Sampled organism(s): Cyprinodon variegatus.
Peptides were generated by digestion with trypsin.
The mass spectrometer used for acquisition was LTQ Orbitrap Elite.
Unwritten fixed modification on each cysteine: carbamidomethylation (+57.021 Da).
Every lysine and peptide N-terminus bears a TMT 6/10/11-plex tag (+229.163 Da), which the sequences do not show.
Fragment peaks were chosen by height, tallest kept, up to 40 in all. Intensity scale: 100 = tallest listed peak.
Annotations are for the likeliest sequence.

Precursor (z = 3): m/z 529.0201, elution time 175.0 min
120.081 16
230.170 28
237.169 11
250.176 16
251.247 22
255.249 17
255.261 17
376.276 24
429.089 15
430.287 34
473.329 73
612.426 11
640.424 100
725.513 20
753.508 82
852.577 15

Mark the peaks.
imm(F) 120.081, cleaved tag 230.170, y2²⁺ 237.169, y1 376.276, b2 430.287, y2 473.329, a4 612.426, b4 640.424, a5 725.513, b5 753.508, b6 852.577

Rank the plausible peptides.
LSPIIVLFPK, probability 0.99

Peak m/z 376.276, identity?
At m/z 376.276 the ion is y1, which denotes the last residue (K), charge 1+.